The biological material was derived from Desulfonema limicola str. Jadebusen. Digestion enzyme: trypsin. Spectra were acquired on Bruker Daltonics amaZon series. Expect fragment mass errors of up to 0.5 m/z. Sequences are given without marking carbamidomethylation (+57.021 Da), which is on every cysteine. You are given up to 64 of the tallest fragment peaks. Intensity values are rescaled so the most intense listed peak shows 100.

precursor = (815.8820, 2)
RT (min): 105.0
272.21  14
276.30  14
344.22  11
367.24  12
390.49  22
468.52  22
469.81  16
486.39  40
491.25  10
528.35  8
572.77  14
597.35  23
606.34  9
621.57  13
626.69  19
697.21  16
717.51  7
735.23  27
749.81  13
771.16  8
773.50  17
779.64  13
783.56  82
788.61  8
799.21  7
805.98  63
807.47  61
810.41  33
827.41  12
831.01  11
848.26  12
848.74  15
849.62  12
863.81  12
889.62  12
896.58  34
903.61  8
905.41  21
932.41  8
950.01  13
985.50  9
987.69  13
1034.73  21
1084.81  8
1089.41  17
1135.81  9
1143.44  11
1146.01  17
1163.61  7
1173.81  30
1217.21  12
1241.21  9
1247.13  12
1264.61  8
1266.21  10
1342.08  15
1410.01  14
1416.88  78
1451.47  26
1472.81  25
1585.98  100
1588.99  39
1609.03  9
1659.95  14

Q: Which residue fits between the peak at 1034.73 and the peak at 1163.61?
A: The gap equals 128.88 and corresponds to glutamate (E), which has a residue mass of 129.04.

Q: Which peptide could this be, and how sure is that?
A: LTFEDELGEETYGK (confident, 99%)

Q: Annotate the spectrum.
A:
y_3 367.24
y_4 468.52
y_5 597.35
y_7 783.56
y_8 896.58
y_12 1416.88
b_4 491.25
b_5 606.34
b_7 848.74
b_9 1034.73
b_10 1163.61
b_11 1264.61
b_3-H2O 344.22
b_6-H2O 717.51

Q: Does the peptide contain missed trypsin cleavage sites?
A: No.